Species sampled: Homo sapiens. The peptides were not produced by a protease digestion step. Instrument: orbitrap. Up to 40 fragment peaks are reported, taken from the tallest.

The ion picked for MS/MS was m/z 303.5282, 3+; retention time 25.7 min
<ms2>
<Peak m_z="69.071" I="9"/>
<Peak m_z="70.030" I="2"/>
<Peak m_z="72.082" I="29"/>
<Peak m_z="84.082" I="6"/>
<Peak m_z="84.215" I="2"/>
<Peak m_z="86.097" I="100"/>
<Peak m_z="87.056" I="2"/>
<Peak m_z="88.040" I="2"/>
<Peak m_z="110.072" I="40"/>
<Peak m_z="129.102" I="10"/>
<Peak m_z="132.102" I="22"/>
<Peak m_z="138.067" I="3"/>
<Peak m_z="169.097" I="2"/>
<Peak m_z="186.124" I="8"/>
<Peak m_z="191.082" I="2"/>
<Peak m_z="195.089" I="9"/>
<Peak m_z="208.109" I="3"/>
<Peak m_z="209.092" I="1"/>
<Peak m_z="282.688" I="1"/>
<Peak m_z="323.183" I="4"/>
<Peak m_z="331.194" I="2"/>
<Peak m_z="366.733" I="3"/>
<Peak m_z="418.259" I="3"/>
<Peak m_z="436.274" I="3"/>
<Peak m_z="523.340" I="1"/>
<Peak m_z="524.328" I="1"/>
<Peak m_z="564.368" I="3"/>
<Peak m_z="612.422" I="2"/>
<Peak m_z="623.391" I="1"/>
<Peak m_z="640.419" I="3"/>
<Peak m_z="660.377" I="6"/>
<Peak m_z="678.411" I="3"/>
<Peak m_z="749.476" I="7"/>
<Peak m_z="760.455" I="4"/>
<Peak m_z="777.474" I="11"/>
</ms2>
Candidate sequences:
* HGKIKNVI (near certain, 98%)
Mods: none | Theoretical neutral mass: 907.5603 Da | Precursor mass error: +2.7 ppm | Protein's organism: Homo sapiens | Residues the ladder does not order: H1-G2
Fragment annotation: [(86.10, "imm(L/I)"), (110.07, "imm(H)"), (72.08, "imm(V)"), (132.10, "y1"), (777.47, "b7"), (195.09, "b2"), (186.12, "int(GK)"), (84.08, "imm(K-NH3)"), (323.18, "b3"), (760.46, "b7-NH3"), (418.26, "b4-H2O"), (436.27, "b4"), (564.37, "b5"), (678.41, "b6"), (331.19, "b6-NH3^2+"), (87.06, "imm(N)"), (282.69, "b5^2+")]